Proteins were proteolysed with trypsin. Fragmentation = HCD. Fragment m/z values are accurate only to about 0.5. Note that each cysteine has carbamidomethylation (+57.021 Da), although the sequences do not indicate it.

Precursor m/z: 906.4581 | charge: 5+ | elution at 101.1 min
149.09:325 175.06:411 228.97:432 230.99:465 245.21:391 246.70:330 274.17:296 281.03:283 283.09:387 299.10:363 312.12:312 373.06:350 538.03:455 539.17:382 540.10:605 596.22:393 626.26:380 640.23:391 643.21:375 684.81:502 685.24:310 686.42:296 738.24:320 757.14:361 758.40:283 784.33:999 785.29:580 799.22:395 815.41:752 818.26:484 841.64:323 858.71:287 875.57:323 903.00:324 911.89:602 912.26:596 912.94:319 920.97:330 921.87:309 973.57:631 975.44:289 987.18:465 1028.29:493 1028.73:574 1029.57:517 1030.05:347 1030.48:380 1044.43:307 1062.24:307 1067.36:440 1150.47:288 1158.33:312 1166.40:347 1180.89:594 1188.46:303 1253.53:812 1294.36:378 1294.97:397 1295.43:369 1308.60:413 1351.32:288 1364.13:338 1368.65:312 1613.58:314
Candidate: LHTDAFVPGQPFELQFLVLENEYQVFVNN[Ammonia-loss]KPICQFAHR - 20%; LHTDAFVPGQPFELQFLVLENEYQVFVN[Ammonia-loss]NKPICQFAHR - 15%
Too few site-determining ions to place the modification firmly.
Neutral mass: 4527.254 Da
What each peak is (best match): y1 (175.06), y2 (312.12), y6 (818.26), y8 (1028.29), y10 (1253.53), y13 (1613.58), y19(2+) (1188.46), y21(2+) (1294.97), y22(2+) (1351.32), b6 (685.24), b7 (784.33), y5-18 (640.23), prec-18(5+) (903.00), b7 isotope (785.29)